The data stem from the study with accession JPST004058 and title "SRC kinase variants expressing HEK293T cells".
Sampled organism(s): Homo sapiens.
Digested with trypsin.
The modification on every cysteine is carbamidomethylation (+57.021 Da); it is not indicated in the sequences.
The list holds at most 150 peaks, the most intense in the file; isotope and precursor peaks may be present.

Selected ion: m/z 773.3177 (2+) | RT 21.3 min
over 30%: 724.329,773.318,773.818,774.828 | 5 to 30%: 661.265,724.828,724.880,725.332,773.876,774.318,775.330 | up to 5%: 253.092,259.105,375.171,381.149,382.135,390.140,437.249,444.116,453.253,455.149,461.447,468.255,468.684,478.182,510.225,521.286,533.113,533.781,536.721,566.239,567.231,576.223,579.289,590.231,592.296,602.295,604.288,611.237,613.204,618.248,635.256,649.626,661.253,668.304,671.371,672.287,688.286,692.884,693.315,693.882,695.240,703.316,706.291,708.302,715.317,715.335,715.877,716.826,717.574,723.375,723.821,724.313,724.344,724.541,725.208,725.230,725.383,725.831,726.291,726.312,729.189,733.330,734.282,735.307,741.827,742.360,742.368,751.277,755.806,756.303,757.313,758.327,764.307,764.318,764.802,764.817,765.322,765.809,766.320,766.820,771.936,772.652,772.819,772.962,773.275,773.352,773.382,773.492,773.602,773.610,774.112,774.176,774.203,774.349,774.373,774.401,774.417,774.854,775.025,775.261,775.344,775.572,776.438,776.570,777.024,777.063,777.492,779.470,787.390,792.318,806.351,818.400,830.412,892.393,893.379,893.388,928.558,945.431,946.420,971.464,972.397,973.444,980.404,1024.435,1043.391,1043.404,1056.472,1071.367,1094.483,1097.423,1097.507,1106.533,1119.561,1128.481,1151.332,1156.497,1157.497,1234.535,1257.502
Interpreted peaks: y2 at 390.14, b4-H3PO4 at 468.26, b4 at 566.24, y4 at 618.25, b5-H2O at 635.26, prec-H3PO4²⁺ at 724.33, prec-H3PO4²⁺+i at 724.83, prec-H2O²⁺ at 764.31, prec-H2O²⁺+i at 764.80, prec²⁺ at 773.32, y6 at 792.32, b8-H3PO4 at 830.41, y7 at 893.38, b9-H3PO4 at 945.43, y8 at 980.40, b9 at 1043.40, b10 at 1156.50, b10+i at 1157.50
Sequences that fit:
1. RES(ph)LSTSSDLY(ph)K (confidence 90%)
Molecular formula: C58H98N16O29P2; Precursor error: +3.1 ppm; Intensity explained: 31%; Cleavages seen: 6 of 11; Taxon: Homo sapiens; Neutral mass: 1544.621 Da